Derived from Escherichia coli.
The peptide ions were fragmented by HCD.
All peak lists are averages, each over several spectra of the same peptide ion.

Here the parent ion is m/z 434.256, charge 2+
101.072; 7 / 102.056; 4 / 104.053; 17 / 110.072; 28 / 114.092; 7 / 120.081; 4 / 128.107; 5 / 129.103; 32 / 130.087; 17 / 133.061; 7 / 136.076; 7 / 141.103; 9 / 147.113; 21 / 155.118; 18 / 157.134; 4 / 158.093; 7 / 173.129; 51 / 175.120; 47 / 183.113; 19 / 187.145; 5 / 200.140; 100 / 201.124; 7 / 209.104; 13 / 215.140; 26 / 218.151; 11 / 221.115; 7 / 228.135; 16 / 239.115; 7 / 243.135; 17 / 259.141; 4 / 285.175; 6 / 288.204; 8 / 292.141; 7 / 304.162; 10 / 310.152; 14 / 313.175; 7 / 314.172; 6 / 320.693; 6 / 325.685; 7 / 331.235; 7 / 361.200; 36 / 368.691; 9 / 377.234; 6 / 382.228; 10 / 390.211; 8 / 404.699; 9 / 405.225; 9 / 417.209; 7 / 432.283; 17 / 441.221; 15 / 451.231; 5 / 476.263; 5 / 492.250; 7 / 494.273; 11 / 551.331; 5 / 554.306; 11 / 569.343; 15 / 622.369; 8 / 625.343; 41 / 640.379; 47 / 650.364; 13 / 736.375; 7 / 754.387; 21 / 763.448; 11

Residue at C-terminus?
Lysine [K].

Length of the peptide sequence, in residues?
8 residues long.

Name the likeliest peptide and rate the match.
#1 NIAHTLAK (0.99)

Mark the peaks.
110.072	immonium H
129.103	y1-18
130.087	y1-17
147.113	y1
200.140	a2
201.124	y2-17
218.151	y2
228.135	b2
285.175	y5(2+)
292.141	internal AHT-18
310.152	internal AHT
320.693	y6(2+)
325.685	b6(2+)
331.235	y3
377.234	y7(2+)
432.283	y4
551.331	y5-18
569.343	y5
622.369	y6-18
640.379	y6
650.364	b6